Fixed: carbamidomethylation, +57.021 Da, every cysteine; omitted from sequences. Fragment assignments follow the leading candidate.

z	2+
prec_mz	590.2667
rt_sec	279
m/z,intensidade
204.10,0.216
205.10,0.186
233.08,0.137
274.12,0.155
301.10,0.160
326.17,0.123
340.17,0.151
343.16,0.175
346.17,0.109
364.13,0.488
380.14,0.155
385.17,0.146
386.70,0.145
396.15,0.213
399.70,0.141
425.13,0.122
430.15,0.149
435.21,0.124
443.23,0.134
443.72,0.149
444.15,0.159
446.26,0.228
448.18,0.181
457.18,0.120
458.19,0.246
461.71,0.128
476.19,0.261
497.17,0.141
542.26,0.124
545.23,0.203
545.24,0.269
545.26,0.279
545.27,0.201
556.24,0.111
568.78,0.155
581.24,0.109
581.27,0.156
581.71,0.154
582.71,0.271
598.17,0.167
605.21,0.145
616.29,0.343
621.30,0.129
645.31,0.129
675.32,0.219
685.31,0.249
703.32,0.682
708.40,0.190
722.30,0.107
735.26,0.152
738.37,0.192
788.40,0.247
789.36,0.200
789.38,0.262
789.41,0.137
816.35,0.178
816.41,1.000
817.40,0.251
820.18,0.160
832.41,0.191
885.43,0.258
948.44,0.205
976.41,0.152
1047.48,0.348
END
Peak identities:
204.10  y2 +AN
364.13  y3 +C
545.26  b4
616.29  b5 +A
703.32  b6 +S
816.41  b7 +I
1047.48  b9 +CA
685.31  b6-H2O
343.16  b6-H2O 2+
399.70  b7-H2O 2+
675.32  a6
Rank 1: RDCIASICAN - 99%
Modified residues: only the fixed ones | Molecular formula: C45H78N16O17S2 | Calculated mass: 1178.5172 Da | Mass error: +1.4 ppm | Explained intensity: 31% | Bonds covered: 6 of 9 | Source protein: Beta-xylanase (Cthe_0912, A3DDW7) | Position in protein: 404-413 | Neutral mass: 1178.519 Da | Termini: one end was not made by the enzyme

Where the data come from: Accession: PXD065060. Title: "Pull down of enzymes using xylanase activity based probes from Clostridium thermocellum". The sample comes from Acetivibrio thermocellus DSM 2360. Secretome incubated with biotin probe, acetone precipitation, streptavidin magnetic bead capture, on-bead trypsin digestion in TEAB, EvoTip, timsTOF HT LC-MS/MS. Conditions of this sample: strain: DSM 2360; material: secretome; medium: MTC medium with cellobiose. Digest: trypsin. Instrument used: timsTOF HT.